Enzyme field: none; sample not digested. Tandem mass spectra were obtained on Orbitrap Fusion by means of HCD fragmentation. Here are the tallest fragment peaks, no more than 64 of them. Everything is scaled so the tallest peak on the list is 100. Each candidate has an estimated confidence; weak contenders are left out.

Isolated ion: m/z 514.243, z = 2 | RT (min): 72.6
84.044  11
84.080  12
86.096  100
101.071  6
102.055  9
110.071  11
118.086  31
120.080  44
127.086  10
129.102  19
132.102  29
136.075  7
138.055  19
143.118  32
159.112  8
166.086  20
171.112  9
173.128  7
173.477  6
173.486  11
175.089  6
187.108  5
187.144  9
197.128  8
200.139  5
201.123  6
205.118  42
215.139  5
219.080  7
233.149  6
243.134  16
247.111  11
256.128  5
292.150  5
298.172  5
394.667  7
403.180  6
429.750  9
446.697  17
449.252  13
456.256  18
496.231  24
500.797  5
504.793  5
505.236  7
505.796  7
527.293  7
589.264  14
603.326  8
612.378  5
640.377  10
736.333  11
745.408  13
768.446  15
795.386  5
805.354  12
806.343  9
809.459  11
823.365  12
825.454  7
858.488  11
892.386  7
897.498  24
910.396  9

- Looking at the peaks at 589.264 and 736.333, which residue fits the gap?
  Between the peaks lies a gap of 147.069, matching phenylalanine (F), for which the residue mass is 147.068.

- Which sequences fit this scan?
  VM(ox)LDNFSSV, 0.99

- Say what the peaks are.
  {"y1 +V": 118.086, "y2 +S": 205.118, "y3 +S": 292.150, "b2 +VM(ox)": 247.111, "b5 +LDN": 589.264, "b6 +F": 736.333, "b7 +S": 823.365, "b8 +S": 910.396, "y2-H2O": 187.108, "b7-H2O": 805.354, "b7-NH3": 806.343, "b8-H2O": 892.386, "parent-H2O²⁺": 505.236, "imm(L/I)": 86.096, "imm(F)": 120.080}

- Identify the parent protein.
  Zinc finger protein 707 (ZNF707, Q96C28), residues 36 to 44.

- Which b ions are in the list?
  b2, b5, b6, b7 and b8.